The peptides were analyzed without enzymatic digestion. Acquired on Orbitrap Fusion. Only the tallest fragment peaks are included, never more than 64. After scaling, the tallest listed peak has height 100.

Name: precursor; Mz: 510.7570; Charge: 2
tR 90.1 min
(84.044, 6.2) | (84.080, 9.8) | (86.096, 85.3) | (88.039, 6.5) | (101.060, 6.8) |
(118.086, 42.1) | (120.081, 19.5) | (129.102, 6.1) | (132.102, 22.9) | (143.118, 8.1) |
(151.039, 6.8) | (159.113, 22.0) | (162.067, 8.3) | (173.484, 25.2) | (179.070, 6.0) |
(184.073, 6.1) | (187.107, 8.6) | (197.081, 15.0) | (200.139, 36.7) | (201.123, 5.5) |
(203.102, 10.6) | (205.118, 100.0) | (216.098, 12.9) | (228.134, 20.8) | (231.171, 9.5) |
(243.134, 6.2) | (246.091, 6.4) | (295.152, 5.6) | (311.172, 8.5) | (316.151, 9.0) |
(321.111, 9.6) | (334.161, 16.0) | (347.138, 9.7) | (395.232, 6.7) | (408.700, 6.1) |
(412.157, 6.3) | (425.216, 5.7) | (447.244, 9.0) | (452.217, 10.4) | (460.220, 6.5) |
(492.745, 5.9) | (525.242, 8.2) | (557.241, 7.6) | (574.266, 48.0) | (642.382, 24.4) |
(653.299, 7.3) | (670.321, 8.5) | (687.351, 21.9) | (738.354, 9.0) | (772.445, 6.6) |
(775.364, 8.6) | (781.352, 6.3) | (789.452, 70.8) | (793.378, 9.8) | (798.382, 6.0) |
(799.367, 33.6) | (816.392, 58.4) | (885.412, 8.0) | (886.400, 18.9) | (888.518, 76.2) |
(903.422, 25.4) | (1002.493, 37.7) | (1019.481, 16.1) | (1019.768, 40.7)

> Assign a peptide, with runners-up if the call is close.
1. NLTNMLESV (confidence 0.99)

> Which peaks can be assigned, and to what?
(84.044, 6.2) imm(E-H2O) | (84.080, 9.8) ? | (86.096, 85.3) imm(L/I) | (88.039, 6.5) ? | (101.060, 6.8) ? |
(118.086, 42.1) y1 | (120.081, 19.5) ? | (129.102, 6.1) ? | (132.102, 22.9) ? | (143.118, 8.1) ? |
(151.039, 6.8) ? | (159.113, 22.0) ? | (162.067, 8.3) ? | (173.484, 25.2) ? | (179.070, 6.0) ? |
(184.073, 6.1) ? | (187.107, 8.6) y2-H2O | (197.081, 15.0) ? | (200.139, 36.7) a2 | (201.123, 5.5) ? |
(203.102, 10.6) ? | (205.118, 100.0) y2 | (216.098, 12.9) internal TN | (228.134, 20.8) b2 | (231.171, 9.5) ? |
(243.134, 6.2) internal LE | (246.091, 6.4) internal NM | (295.152, 5.6) ? | (311.172, 8.5) b3-H2O | (316.151, 9.0) y3-H2O |
(321.111, 9.6) ? | (334.161, 16.0) y3 | (347.138, 9.7) internal TNM | (395.232, 6.7) ? | (408.700, 6.1) ? |
(412.157, 6.3) ? | (425.216, 5.7) b4-H2O | (447.244, 9.0) y4 | (452.217, 10.4) ? | (460.220, 6.5) internal LTNM |
(492.745, 5.9) ? | (525.242, 8.2) ? | (557.241, 7.6) b5-NH3 | (574.266, 48.0) b5 | (642.382, 24.4) ? |
(653.299, 7.3) ? | (670.321, 8.5) b6-NH3 | (687.351, 21.9) b6 | (738.354, 9.0) ? | (772.445, 6.6) ? |
(775.364, 8.6) y7-H2O | (781.352, 6.3) ? | (789.452, 70.8) ? | (793.378, 9.8) y7 | (798.382, 6.0) b7-H2O |
(799.367, 33.6) b7-NH3 | (816.392, 58.4) b7 | (885.412, 8.0) b8-H2O | (886.400, 18.9) b8-NH3 | (888.518, 76.2) ? |
(903.422, 25.4) b8 | (1002.493, 37.7) ? | (1019.481, 16.1) ? | (1019.768, 40.7) ?

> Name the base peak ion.
m/z 205.118 is due to y2, that is, the last 2 residues (SV), charge 1+.